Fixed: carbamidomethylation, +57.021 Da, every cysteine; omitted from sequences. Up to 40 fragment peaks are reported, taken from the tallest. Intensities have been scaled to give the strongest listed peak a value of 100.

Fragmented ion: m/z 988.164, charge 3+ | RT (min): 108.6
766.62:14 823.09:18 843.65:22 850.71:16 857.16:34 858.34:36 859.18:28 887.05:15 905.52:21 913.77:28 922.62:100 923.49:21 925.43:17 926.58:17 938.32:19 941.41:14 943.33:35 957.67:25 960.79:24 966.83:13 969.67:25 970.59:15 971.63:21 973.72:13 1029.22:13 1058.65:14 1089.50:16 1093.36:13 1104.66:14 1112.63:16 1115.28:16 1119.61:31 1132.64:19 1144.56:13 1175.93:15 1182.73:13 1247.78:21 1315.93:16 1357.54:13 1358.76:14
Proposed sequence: NTNFEDAKVLAEQALAQPTTDELMTLV
Assignment confidence: 90%
Runners-up: none
Modified residues: none
Theoretical neutral mass: 2961.4641 Da
Matched intensity: 28%
Neutral mass: 2961.470 Da
Order not fixed by the main ion series: N1-L10, A11-A14, P18-V27
Identified fragments:
766.62 14 b14++
823.09 18 b15++
843.65 22 unknown
850.71 16 unknown
857.16 34 unknown
858.34 36 b16++
859.18 28 unknown
887.05 15 unknown
905.52 21 unknown
913.77 28 unknown
922.62 100 b17++
923.49 21 unknown
925.43 17 unknown
926.58 17 unknown
938.32 19 unknown
941.41 14 unknown
943.33 35 unknown
957.67 25 unknown
960.79 24 unknown
966.83 13 unknown
969.67 25 unknown
970.59 15 unknown
971.63 21 unknown
973.72 13 unknown
1029.22 13 unknown
1058.65 14 unknown
1089.50 16 unknown
1093.36 13 unknown
1104.66 14 unknown
1112.63 16 unknown
1115.28 16 unknown
1119.61 31 y10
1132.64 19 b10
1144.56 13 unknown
1175.93 15 unknown
1182.73 13 unknown
1247.78 21 y11
1315.93 16 unknown
1357.54 13 unknown
1358.76 14 unknown

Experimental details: Digestion enzyme: trypsin. Measured on LTQ Orbitrap Elite (CID). Fragment masses are of low resolution, good to about 0.5 m/z.